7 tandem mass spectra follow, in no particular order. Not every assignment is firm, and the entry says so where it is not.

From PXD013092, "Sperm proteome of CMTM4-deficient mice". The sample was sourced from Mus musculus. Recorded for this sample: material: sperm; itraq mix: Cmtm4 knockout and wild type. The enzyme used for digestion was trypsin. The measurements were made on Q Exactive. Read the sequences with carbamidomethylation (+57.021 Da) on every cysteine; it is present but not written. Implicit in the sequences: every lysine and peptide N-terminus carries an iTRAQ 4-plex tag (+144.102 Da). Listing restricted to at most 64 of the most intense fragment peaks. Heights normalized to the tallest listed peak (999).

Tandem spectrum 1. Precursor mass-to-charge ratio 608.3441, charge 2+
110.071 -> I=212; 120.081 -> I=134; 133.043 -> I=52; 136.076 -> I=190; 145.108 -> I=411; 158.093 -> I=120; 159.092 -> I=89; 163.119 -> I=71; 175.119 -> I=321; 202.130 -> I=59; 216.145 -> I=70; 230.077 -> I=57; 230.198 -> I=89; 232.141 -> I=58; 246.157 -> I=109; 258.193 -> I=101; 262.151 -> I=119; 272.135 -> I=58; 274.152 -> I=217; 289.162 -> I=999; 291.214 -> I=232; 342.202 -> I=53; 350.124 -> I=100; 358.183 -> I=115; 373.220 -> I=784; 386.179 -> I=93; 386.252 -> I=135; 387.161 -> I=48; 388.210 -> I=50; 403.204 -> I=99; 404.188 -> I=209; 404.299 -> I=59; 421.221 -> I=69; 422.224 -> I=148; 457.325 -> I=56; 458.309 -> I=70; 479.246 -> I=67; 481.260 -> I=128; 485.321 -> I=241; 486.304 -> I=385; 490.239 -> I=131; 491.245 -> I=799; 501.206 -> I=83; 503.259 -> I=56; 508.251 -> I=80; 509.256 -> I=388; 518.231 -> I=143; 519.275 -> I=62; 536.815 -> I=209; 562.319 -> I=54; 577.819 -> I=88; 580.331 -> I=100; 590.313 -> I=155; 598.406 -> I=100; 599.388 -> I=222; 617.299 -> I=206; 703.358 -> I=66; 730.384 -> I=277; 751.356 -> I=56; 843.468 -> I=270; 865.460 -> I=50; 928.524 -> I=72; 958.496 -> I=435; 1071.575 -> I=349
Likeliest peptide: IDILVNN[Deamidated]GGR, almost certain
Share of listed intensity explained: 49%
Peak labels: cleaved tag 145.108 | y1-NH3 158.093 | y1 175.119 | NN[Deamidated] internal 230.077 | a1 230.198 | y2 232.141 | b1 258.193 | y3-NH3 272.135 | y3 289.162 | DIL internal 342.202 | b2 373.220 | y4-H2O 386.179 | y4-NH3 387.161 | y4 404.188 | a3 458.309 | b3 486.304 | y5-NH3 501.206 | y5 518.231 | b4 599.388 | y6 617.299 | y7 730.384 | y8 843.468 | y9 958.496

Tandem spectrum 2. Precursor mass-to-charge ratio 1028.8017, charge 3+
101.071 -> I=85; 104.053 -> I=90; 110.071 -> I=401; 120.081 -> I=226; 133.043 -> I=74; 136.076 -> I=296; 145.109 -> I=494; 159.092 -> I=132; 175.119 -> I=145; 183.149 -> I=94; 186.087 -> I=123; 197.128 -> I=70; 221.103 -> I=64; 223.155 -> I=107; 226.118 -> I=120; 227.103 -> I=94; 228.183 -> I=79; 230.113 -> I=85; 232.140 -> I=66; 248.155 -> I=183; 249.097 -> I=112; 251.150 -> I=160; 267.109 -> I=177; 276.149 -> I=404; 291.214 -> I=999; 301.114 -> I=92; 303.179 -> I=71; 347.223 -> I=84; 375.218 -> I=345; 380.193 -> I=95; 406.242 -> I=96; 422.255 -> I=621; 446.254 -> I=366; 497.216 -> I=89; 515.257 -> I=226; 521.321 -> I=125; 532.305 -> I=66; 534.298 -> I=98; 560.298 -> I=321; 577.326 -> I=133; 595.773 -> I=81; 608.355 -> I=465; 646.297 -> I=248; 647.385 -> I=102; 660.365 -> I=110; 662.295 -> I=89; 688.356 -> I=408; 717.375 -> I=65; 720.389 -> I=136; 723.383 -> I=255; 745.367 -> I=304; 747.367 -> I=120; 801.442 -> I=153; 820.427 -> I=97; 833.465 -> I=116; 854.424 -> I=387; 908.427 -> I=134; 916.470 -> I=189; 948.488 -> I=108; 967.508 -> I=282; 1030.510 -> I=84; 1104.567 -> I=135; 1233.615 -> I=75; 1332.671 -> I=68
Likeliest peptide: MVANQLDNCMN[Deamidated]GQMVEHLMDSVMK, highly likely
Share of listed intensity explained: 69%
Peak labels: imm Q 101.071 | imm M 104.053 | imm H 110.071 | imm C(cam) 133.043 | cleaved tag 145.109 | AN internal 186.087 | HL-CO internal 223.155 | a1 248.155 | EH-H2O internal 249.097 | HL internal 251.150 | EH internal 267.109 | b1 276.149 | y1 291.214 | N[Deamidated]GQ internal 301.114 | a2 347.223 | b2 375.218 | EHL internal 380.193 | y2 422.255 | b3 446.254 | MVEH internal 497.216 | y3 521.321 | a4 532.305 | b4 560.298 | y4 608.355 | a5 660.365 | b5 688.356 | y5 723.383 | b6 801.442 | y6 854.424 | b7 916.470 | y7 967.508 | b8 1030.510 | y8 1104.567 | y9 1233.615 | y10 1332.671

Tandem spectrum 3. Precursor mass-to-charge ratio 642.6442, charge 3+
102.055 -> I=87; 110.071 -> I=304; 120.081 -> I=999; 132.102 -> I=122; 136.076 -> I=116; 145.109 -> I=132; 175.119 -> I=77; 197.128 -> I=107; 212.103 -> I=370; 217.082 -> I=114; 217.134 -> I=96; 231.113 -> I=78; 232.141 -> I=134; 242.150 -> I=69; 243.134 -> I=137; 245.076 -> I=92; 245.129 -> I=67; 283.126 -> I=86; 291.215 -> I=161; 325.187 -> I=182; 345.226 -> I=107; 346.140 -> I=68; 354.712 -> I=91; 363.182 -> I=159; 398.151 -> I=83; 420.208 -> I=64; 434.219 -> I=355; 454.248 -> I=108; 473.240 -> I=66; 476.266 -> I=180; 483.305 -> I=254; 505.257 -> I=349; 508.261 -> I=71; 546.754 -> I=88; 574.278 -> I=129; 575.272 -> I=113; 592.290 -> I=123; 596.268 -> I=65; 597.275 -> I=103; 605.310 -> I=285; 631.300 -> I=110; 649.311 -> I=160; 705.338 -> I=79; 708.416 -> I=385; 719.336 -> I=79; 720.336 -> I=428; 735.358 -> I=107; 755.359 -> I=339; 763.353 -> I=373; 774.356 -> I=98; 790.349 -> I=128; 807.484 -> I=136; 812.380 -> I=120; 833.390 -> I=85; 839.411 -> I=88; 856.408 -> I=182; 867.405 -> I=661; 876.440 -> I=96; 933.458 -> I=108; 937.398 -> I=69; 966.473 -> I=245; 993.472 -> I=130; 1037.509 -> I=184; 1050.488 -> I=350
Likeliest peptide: SMAASGNLGHTPFLDEL + a sodium ion in place of a proton (+21.982 Da) (site open), highly likely
Peak labels: imm E 102.055 | imm H 110.071 | imm F 120.081 | y1 132.102 | cleaved tag 145.109 | PF-CO internal 217.134 | b1 232.141 | y2-H2O 243.134 | PF internal 245.129 | b2 363.182 | y3 398.151 | b3 434.219 | b4 505.257 | b5-H2O 574.278 | b5 592.290 | b6-H2O 631.300 | b6 649.311 | a7 735.358 | y6 755.359 | b7 763.353 | b15^2+ 833.390 | y7 856.408 | b8 876.440 | b9 933.458 | y8 993.472 | y9 1050.488

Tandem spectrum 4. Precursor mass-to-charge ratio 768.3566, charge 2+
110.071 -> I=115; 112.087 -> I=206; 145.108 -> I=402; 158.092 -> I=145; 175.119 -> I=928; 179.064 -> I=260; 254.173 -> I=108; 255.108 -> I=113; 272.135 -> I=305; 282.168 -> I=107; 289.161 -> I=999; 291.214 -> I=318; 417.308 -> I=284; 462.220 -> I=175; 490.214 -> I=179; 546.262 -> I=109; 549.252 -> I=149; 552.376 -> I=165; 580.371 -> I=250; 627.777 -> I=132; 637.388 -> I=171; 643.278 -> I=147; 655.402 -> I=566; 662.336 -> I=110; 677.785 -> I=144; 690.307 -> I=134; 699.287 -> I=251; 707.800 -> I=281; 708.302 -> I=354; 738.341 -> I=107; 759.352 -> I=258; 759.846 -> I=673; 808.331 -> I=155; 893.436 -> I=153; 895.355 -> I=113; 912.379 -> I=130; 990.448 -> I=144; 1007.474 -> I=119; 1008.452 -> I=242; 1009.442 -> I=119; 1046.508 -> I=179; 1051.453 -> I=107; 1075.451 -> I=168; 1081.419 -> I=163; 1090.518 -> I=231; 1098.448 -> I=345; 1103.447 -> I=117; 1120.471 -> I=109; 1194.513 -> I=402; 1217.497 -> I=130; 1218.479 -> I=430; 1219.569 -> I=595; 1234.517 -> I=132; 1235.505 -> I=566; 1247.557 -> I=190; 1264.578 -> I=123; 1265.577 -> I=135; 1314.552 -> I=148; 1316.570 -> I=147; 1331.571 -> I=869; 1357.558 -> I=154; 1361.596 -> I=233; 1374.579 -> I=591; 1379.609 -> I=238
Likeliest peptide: HGESLWNQENR plus a sodium ion in place of a proton (+21.982 Da), site not determined, highly likely
Peak labels: imm H 110.071 | imm R-NH3 112.087 | cleaved tag 145.108 | y1-NH3 158.092 | y1 175.119 | a1 254.173 | y2-NH3 272.135 | b1 282.168 | y2 289.161 | a3 462.220 | b3 490.214 | y4 546.262 | y10^2+ 627.777 | y5-NH3 643.278 | precursor-H2O^2+ 759.352 | precursor-NH3^2+ 759.846 | b7 990.448 | y8 1046.508 | b9 1247.557 | b10 1361.596

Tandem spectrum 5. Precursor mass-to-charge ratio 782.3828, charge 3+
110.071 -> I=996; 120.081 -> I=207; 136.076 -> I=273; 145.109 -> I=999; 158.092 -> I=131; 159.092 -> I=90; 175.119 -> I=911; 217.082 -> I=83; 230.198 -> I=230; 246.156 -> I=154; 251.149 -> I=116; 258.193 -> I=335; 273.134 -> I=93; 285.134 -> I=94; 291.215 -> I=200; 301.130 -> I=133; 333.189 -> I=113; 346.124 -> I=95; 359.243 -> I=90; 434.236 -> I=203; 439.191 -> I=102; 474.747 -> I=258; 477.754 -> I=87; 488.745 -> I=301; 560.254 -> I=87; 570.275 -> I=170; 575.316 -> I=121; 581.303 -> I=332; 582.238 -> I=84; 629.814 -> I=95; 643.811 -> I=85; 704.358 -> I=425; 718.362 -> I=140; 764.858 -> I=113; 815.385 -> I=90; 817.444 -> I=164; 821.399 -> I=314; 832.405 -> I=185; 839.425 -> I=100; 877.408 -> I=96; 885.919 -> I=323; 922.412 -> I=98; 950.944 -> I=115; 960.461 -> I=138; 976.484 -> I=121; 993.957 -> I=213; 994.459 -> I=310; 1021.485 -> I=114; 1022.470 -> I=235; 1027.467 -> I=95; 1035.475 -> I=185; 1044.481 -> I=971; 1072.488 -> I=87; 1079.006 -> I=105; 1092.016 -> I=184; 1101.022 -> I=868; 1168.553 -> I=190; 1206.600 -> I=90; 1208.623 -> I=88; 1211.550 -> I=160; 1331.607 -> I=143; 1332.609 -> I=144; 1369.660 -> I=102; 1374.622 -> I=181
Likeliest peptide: unidentified

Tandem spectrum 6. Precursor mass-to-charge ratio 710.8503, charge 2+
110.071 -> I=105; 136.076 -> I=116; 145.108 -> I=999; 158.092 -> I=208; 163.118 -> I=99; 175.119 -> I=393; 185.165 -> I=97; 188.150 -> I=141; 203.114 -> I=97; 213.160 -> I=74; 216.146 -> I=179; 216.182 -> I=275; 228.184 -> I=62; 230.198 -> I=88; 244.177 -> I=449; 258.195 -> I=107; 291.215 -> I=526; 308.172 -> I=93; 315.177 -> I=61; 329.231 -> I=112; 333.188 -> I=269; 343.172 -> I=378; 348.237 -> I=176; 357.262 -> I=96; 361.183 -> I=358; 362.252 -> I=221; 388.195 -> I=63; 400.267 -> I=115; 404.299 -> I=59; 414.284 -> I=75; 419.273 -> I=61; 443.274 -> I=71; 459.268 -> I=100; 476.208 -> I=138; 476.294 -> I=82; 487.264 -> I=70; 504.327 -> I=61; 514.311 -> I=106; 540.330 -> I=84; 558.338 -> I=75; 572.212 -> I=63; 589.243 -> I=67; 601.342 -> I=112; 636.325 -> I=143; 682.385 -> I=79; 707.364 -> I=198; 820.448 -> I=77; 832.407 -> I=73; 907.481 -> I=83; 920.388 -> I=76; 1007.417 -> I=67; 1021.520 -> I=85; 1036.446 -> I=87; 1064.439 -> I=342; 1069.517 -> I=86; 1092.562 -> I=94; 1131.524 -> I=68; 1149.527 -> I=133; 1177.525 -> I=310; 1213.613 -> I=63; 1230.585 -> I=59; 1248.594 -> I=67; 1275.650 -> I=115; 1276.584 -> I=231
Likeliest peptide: VIGSGCNLDS[Formyl]AR, highly likely
Share of listed intensity explained: 45%; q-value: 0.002
Peak labels: cleaved tag 145.108 | y1-NH3 158.092 | y1 175.119 | a1 216.182 | b1 244.177 | y3-H2O 343.172 | b2 357.262 | y3 361.183 | b3 414.284 | y4 476.208 | b5-H2O 540.330 | b5 558.338 | b7 832.407 | y8 920.388 | y9 1007.417 | y10 1064.439 | y11 1177.525

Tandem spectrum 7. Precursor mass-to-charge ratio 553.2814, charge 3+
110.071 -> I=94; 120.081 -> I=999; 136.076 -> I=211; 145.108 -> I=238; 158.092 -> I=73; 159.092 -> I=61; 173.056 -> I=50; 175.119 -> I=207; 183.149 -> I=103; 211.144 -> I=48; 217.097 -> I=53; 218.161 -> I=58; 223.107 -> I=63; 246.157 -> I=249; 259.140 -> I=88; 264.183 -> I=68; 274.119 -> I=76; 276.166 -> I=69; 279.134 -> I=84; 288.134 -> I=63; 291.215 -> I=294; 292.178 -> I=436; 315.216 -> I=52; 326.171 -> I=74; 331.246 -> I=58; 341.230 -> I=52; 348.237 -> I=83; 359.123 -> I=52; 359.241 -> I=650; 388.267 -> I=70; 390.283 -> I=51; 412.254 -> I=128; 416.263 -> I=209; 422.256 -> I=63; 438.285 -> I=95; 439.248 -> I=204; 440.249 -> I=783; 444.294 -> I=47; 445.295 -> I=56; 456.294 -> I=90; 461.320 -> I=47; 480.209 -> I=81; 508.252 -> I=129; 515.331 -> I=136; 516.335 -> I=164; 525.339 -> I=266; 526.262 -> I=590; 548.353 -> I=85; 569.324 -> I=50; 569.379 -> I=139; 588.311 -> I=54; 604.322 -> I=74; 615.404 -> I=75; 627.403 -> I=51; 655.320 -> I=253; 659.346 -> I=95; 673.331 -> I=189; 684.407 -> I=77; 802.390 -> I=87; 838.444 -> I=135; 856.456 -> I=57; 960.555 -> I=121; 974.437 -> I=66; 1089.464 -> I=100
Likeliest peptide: TIPIDGDFFS[Dehydrated]YTR, about even or TIPIDGD[Dehydrated]FFSYTR, less likely
Same sequence; the site is what is uncertain.
Peak labels for the first candidate: imm F 120.081 | imm Y 136.076 | cleaved tag 145.108 | y1-NH3 158.092 | DG internal 173.056 | y1 175.119 | IP-CO internal 183.149 | IP internal 211.144 | FS[Dehydrated] internal 217.097 | a1 218.161 | b1 246.157 | y2-NH3 259.140 | y2 276.166 | PID internal 326.171 | a2 331.246 | b2-H2O 341.230 | b2 359.241 | b3-H2O 438.285 | b3 456.294 | y4 508.252 | b4 569.379 | y5 655.320 | b5 684.407 | y6 802.390 | b7-H2O 838.444 | b7 856.456 | y8 974.437 | y9 1089.464